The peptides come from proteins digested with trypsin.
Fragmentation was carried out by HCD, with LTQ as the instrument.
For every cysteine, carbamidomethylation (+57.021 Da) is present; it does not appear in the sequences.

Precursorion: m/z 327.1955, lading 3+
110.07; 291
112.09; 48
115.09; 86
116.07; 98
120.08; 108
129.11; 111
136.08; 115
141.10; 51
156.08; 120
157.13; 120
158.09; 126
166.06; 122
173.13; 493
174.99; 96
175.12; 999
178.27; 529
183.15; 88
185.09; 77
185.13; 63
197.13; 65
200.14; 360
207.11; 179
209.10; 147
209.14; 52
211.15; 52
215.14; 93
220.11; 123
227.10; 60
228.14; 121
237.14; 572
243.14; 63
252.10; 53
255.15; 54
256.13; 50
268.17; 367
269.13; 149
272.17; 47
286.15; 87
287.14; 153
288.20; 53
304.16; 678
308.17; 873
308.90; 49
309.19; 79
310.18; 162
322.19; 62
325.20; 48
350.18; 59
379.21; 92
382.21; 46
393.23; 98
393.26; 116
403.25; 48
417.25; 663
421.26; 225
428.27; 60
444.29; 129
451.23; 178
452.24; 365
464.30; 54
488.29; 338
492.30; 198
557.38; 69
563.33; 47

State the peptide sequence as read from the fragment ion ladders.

The precursor at m/z 327.1955, charge 3+, has a neutral mass of 978.565 Da.

Beginning at water plus a proton (19.018), read the y ions from the C-terminus:
y1 175.12: +156.10 = R
y2 304.16: +129.04 = E
y3 417.25: +113.09 = L/I
y4 488.29: +71.04 = A
Difference between MH+ and the last y ion: 491.28 = an unread stretch

b ladder as read from the N-terminus, with a proton (1.007) as the base:
b2 237.14: +236.13 = a gap that could be H + V
b3 308.17: +71.03 = A
b4 421.26: +113.09 = L/I
b5 492.30: +71.04 = A
b6 563.33: +71.03 = A
Delta mass, final b ion to full peptide (MH+ minus water): 398.23 = an unread stretch

Result: <gap 236.13>ALAALER, incomplete where a mass is shown. Each L may be isoleucine.

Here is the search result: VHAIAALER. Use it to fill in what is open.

The gap of 236.13 is VH, calculated 236.127.
The peptide's calculated mass is 978.561 Da.

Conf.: very strong, 99%
Annotation: 110.07 [imm(H)]; 112.09 [imm(R-17)]; 157.13 [internal AI-28]; 158.09 [y1-17]; 175.12 [y1]; 185.13 [internal AI]; 209.10 [internal HA]; 209.14 [a2]; 215.14 [internal LE-28]; 237.14 [b2]; 243.14 [internal LE]; 286.15 [y2-18]; 287.14 [y2-17]; 304.16 [y2]; 308.17 [b3]; 322.19 [internal HAI]; 393.23 [internal HAIA]; 393.26 [a4]; 403.25 [b4-18]; 417.25 [y3]; 421.26 [b4]; 464.30 [a5]; 488.29 [y4]; 492.30 [b5]; 563.33 [b6]